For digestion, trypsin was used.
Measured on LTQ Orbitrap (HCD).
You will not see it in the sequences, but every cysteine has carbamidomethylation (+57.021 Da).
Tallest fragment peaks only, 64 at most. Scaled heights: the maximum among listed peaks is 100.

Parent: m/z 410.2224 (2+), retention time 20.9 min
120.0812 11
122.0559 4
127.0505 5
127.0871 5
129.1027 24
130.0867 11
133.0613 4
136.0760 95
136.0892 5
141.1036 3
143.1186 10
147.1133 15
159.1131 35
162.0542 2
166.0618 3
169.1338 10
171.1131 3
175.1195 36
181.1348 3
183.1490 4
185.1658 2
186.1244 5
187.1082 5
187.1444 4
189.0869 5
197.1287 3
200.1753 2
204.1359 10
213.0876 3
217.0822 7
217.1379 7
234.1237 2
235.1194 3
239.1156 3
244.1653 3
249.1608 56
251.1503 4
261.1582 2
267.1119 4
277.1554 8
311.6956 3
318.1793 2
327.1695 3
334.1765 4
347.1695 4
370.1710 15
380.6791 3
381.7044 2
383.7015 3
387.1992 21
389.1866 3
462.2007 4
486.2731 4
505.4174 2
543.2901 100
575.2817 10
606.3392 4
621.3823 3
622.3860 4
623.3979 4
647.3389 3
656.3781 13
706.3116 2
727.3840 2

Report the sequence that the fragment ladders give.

The precursor at m/z 410.2224 with charge 2+ has a neutral mass of 818.430 Da.

In the y series, reading runs from the C-terminus and begins at water plus a proton (19.018):
y1 175.1195: +156.1017 = R
y3 387.1992: +212.0797 = possibly D + P
y4 486.2731: +99.0739 = V
y5 543.2901: +57.0170 = G
y6 656.3781: +113.0880 = L/I
MH+ minus the last y ion: 163.06 = Y

b series, read from the N-terminus, starting from a proton (1.007):
b2 277.1554: +276.1481 = possibly L/I + Y
b3 334.1765: +57.0211 = G

Putting the steps together: YLGV[gap 212.0797]R. This is not a full sequence. Any L could be I.

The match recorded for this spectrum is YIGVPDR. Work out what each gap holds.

PD accounts for the 212.0797 gap (calc. 212.080).
The peptide's calculated mass is 818.429 Da.

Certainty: high
Fragment assignments: 136.0760 = immonium Y, 143.1186 = internal IG-CO, 169.1338 = internal VP-CO, 171.1131 = internal IG, 175.1195 = y1, 197.1287 = internal VP, 213.0876 = internal PD, 249.1608 = a2, 277.1554 = b2, 334.1765 = b3, 370.1710 = y3-NH3, 387.1992 = y3, 486.2731 = y4, 543.2901 = y5, 656.3781 = y6